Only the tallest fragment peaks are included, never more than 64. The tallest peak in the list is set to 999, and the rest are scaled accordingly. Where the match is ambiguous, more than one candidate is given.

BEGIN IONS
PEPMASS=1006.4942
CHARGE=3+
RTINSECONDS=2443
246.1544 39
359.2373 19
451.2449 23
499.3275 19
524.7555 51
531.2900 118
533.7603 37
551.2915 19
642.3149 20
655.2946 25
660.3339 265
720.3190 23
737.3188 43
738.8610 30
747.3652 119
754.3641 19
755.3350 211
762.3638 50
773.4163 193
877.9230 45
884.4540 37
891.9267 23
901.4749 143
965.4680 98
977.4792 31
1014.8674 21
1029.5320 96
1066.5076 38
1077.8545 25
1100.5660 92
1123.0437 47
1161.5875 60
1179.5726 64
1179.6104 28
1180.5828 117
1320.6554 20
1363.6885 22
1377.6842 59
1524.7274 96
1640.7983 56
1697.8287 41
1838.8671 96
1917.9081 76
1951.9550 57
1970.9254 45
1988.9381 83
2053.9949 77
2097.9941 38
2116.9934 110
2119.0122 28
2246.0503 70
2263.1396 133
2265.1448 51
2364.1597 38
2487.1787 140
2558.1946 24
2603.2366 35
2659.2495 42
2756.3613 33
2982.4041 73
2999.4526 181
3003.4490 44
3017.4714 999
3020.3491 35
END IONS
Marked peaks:
| m/z | ion |
|---|---|
| 246.1544 | y2 +AR |
| 359.2373 | y3 +I |
| 531.2900 | y5 +N[Deamidated]G |
| 660.3339 | y6 +E |
| 773.4163 | y7 +I |
| 901.4749 | y8 +Q |
| 451.2449 | y8++ |
| 1029.5320 | y9 +Q |
| 1100.5660 | y10 +A |
| 1320.6554 | y12 +GY |
| 1377.6842 | y13 +G |
| 1524.7274 | y14 +F |
| 1838.8671 | y17 +GQE |
| 1951.9550 | y18 +L |
| 2263.1396 | y21 +PLT |
| 2364.1597 | y22 +T |
| 755.3350 | b7 |
| 965.4680 | b9 +PL |
| 1066.5076 | b10 +T |
| 533.7603 | b10++ |
| 1179.6104 | b11 +L |
| 747.3652 | b14++ +GQE |
| 1640.7983 | b15 +F |
| 1697.8287 | b16 +G |
| 877.9230 | b17++ +G |
| 1917.9081 | b18 +Y |
| 1988.9381 | b19 +A |
| 2116.9934 | b20 +Q |
| 1123.0437 | b21++ +Q |
| 1179.5726 | b22++ +I |
| 2487.1787 | b23 +E |
| 2659.2495 | b25 +N[Deamidated]G |
| 642.3149 | y6-H2O |
| 884.4540 | y8-NH3 |
| 754.3641 | y14-NH3++ |
| 737.3188 | b7-H2O |
| 524.7555 | b10-H2O++ |
| 1161.5875 | b11-H2O |
| 738.8610 | b14-NH3++ |
| 1970.9254 | b19-H2O |
| 3017.4714 | parent |
Best candidate: THTQDATPLTLGQEFGGYAQQIEN[Deamidated]GIAR
Confidence: 95%
Other possibilities: none
Mods: deamidation on N24; Monoisotopic mass: 3016.4526 Da; Error: +2.7 ppm; Matched intensity: 79%; Cleavages seen: 17 of 27; Source protein: Fumarate hydratase class II (fumC, Q9A6I5); Protein positions: 187-214

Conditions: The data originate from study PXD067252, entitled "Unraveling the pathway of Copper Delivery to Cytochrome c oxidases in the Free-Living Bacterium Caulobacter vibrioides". Taxon: Caulobacter vibrioides NA1000. Recorded for this sample: strain: NA1000; material: whole cells. Cleavage enzyme: trypsin. Recorded on timsTOF Pro.